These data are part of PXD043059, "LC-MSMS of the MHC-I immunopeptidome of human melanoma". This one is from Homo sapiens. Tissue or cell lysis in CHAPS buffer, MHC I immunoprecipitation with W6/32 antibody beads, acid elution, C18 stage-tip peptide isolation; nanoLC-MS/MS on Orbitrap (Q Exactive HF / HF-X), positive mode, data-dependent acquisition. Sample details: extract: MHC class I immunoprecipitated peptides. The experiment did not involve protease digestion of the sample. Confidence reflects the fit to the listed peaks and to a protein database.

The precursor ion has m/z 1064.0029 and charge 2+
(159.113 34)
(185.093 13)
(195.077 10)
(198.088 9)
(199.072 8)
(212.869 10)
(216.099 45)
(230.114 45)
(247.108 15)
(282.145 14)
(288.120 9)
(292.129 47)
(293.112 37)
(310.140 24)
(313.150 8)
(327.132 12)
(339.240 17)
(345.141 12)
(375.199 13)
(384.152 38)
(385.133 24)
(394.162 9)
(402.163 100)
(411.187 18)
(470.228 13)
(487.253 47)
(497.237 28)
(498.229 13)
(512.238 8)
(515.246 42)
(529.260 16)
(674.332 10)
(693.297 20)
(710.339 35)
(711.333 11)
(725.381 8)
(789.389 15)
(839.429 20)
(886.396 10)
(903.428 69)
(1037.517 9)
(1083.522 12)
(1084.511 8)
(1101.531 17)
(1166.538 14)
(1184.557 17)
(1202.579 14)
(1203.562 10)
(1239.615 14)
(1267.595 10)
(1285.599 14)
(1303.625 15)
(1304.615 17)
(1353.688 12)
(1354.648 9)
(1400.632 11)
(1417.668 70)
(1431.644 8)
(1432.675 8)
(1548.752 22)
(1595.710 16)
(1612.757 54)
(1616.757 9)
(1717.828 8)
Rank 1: NTEGIPIKSTM[Oxidation]DNPTTTQY
Estimated confidence: very strong, 99%
Modified residues: oxidation on M11; Calculated monoisotopic mass: 2125.9838 Da; Precursor error: +3.5 ppm; Bond coverage: 10 of 18; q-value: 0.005; Organism: Homo sapiens; Precursor neutral mass: 2125.991 Da
Peaks accounted for:
- 198.088: b2-18
- 199.072: b2-17
- 216.099: b2
- 230.114: int TQ
- 288.120: int TEG
- 292.129: y2-18
- 293.112: y2-17
- 310.140: y2
- 313.150: int NPT
- 327.132: b3-18
- 339.240: int PIK
- 345.141: b3
- 384.152: b4-18
- 385.133: b4-17
- 394.162: y3-17
- 402.163: b4
- 411.187: y3
- 487.253: a5
- 497.237: b5-18
- 512.238: y4
- 515.246: b5
- 529.260: int PTTTQ
- 710.339: y6
- 725.381: b7
- 1285.599: b12-18
- 1303.625: b12
- 1400.632: b13-17
- 1417.668: b13
- 1548.752: y14-64
- 1595.710: y14-17
- 1612.757: y14